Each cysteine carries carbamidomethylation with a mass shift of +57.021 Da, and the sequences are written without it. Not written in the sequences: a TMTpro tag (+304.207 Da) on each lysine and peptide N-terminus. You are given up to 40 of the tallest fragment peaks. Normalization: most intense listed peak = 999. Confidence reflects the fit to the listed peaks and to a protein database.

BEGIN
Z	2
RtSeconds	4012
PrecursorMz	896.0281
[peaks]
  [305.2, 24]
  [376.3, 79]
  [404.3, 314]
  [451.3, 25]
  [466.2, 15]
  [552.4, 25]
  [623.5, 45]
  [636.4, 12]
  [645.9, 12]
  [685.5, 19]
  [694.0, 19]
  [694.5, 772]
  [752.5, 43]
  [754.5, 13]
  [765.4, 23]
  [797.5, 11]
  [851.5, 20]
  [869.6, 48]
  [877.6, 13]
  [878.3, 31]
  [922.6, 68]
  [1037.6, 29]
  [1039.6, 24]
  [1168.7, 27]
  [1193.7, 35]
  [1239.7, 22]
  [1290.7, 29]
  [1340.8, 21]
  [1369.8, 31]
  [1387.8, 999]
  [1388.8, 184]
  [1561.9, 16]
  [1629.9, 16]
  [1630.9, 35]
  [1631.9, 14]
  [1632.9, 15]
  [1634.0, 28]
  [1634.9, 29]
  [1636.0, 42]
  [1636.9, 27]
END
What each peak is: 451.3 = y1 +K, 552.4 = y2 +T, 623.5 = y3 +A, 752.5 = y4 +E, 1037.6 = y7 +DAV, 1193.7 = y9 +GV, 1290.7 = y10 +P, 1387.8 = y11 +P, 694.5 = y11²⁺, 404.3 = b1 +V, 754.5 = b5, 869.6 = b6 +D, 1039.6 = b8 +AV, 1168.7 = b9 +E, 1239.7 = b10 +A, 1340.8 = b11 +T, 1369.8 = y11-H2O, 376.3 = a1, 1388.8 = y11 13C
Interpretation: VPPGVDAVEATK
Estimated probability: 99%
Lower-ranked matches: n/a
Chemical formula: C68[13C]14H137N15[15N]4O24 | Calculated mass: 1790.0435 Da | Mass error: -1.0 ppm | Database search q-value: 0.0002 | Protein: Catalyzes the cleavage of p-aminobenzoyl-glutamate to p-aminobenzoate and glutamate, subunit A (KY5_0868, A0A291Q315) | Residues: 323-334 | Protein's organism: Streptomyces formicae

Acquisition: Species sampled: Streptomyces formicae. Experimental condition: material: whole-cell biomass; medium: SFM agar; time: 5 days growth. Proteins were cut into peptides with trypsin. Acquisition details: instrument Orbitrap Eclipse, fragmentation CID. Fragment masses are of low resolution, good to about 0.5 m/z.